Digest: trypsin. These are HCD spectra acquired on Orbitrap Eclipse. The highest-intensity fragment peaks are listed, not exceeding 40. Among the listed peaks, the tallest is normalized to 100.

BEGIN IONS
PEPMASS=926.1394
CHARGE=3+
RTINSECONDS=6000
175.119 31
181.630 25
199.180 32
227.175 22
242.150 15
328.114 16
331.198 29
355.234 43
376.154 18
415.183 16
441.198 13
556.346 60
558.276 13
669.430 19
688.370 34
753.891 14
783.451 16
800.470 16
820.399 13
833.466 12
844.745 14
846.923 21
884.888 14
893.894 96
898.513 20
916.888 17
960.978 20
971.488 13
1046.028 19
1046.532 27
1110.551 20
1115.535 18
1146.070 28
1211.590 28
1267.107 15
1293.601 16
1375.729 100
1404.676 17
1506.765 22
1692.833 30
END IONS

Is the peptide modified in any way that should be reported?
No, none to report.

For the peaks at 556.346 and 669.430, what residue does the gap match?
A gap of 113.084 fits leucine or isoleucine (L/I), residue mass 113.084.

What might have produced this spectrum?
ILQMAEGIDIGEMPSYDLMLPKPSK
Assignment confidence: confident, 99%

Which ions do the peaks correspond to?
y3 331.20
y5 556.35
y6 669.43
y7 800.47
y12 1375.73
y12 2+ 688.37
y13 1506.77
y13 2+ 753.89
y15 1692.83
y15 2+ 846.92
y17 2+ 960.98
y19 2+ 1046.03
y20 2+ 1110.55
y21 2+ 1146.07
y22 2+ 1211.59
b2 227.18
b3 355.23
b9 971.49
y7-NH3 783.45
y23-NH3 2+ 1267.11
a2 199.18
internal LQ 242.15
internal EGID 415.18
y19 2+ isotope 1046.53

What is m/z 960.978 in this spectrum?
You are looking at y17 2+ at m/z 960.978, which corresponds to the last 17 residues (DIGEMPSYDLMLPKPSK), charge 2+.

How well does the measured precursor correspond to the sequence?
Using the theoretical m/z of 926.1372, one obtains an error of +2.4 ppm.